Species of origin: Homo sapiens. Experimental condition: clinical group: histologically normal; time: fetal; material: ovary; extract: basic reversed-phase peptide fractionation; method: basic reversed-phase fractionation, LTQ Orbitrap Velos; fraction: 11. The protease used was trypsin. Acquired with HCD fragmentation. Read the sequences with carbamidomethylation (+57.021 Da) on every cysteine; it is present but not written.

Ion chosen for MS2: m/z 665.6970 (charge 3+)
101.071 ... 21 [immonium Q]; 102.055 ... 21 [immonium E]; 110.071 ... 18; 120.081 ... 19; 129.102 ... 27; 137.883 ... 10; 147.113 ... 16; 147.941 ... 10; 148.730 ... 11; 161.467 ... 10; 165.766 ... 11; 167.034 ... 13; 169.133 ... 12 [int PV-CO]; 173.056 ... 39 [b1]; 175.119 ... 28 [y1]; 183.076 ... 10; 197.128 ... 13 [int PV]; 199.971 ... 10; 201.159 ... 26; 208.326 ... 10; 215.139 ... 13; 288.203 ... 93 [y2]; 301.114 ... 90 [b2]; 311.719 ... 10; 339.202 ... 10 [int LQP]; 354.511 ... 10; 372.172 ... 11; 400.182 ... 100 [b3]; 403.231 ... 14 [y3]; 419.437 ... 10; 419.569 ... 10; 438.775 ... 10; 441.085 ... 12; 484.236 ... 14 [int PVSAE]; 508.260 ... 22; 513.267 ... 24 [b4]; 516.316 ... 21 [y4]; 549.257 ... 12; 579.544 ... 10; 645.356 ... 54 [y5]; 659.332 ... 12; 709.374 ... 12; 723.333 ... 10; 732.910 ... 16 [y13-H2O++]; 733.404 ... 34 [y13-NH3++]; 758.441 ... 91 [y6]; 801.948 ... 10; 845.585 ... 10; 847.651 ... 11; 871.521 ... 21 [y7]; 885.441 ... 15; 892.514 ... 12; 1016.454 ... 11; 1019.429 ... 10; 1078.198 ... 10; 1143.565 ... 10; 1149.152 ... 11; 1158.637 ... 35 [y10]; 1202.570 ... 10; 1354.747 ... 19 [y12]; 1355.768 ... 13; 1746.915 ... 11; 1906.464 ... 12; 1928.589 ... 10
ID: [Carbamyl]-EQVLQPVSAELLELDIR - 99%
Mods: carbamylation on the N-terminus; Chemical formula: C87H147N23O30; Calculated mass: 1994.0684 Da; Mass error: +0.4 ppm; Intensity explained: 59%; Backbone bonds with an ion: 13 of 16; Observed mass: 1994.069 Da